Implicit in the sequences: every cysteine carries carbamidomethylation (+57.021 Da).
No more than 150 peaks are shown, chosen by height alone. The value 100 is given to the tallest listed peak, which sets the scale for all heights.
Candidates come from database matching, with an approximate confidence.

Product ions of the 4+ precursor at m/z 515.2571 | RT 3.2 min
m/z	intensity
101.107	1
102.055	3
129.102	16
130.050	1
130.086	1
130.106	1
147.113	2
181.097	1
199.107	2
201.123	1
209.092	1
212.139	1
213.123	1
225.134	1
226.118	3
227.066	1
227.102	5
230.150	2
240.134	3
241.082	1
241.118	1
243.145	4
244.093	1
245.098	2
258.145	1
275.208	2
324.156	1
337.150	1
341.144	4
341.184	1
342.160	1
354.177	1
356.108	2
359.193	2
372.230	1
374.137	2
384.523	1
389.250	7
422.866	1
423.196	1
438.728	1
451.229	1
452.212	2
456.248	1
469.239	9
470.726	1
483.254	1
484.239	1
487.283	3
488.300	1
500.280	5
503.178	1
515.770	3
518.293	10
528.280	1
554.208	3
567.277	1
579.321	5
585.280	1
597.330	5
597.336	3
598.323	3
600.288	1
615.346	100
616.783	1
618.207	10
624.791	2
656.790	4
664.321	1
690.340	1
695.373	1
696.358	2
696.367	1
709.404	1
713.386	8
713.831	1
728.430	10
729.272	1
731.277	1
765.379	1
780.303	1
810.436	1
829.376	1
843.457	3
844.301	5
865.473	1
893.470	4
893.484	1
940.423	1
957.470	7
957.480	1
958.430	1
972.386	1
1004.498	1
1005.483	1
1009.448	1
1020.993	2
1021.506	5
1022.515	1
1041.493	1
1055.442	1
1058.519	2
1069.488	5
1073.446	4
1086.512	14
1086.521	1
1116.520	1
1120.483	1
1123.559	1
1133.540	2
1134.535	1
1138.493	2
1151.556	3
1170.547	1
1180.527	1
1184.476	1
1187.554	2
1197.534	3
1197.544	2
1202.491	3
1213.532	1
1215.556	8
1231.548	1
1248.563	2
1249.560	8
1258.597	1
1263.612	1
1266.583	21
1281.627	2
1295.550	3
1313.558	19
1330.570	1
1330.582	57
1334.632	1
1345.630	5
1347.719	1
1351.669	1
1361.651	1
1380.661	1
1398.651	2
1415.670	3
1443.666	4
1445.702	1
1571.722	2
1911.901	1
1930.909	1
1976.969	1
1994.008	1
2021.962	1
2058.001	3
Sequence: KETKPEPM(ox)EEDLPENKK
Reliability: very high, 99%
Mods: oxidation on M8 | Monoisotopic mass: 2056.9987 Da | Error: +0.3 ppm | Matched intensity: 77% | Bond coverage: 14 of 16 | Order not fixed by the main ion series: K1-E2, P5-E6
Ion assignments: 101.107: a1, 102.055: immonium E, 129.102: y1-H2O, 130.086: y1-NH3, 130.106: y1-H2O M+1, 147.113: y1, 199.107: int. PE-CO, 209.092: int. PE-H2O, 227.102: int. PE, 230.150: a2, 240.134: b2-H2O, 241.118: b2-NH3, 243.145: int. NK, 244.093: int. EN, 258.145: b2, 275.208: y2, 324.156: int. PEP, 341.144: int. PEN, 341.184: b3-H2O, 359.193: b3, 374.137: int. EPM(ox), 389.250: y3, 456.248: int. ETKP, 469.239: int. PENK, 470.726: b8-NH3(2+), 487.283: b4, 500.280: y4-H2O, 503.178: int. EPM(ox)E, 518.293: y4, 567.277: y14(3+), 597.336: y5-H2O, 598.323: y5-NH3, 615.346: y5, 618.207: int. PM(ox)EED, 624.791: y10(2+), 656.790: b11-H2O(2+), 695.373: b6-H2O, 696.358: b6-NH3, 713.386: b6, 713.831: b12-NH3(2+), 728.430: y6, 729.272: int. PEPM(ox)EE, 810.436: b7, 843.457: y7, 893.470: b8-CH4SO, 957.470: b8, 1022.515: b9-CH4SO, 1058.519: a9, 1069.488: b9-NH3, 1086.512: b9, 1151.556: b10-CH4SO, 1187.554: a10, 1197.544: b10-H2O, 1215.556: b10, 1231.548: y10-NH3, 1266.583: b11-CH4SO, 1281.627: y11-CH4SO, 1313.558: b11-NH3, 1330.582: b11, 1345.630: y11, 1415.670: a12, 1443.666: b12, 1571.722: y13, 1911.901: b16, 2058.001: parent

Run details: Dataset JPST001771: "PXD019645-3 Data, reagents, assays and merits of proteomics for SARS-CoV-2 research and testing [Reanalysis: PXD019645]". Experimental condition: material: cells. The sample was digested using trypsin. Tandem mass spectra were obtained on Orbitrap Fusion Lumos.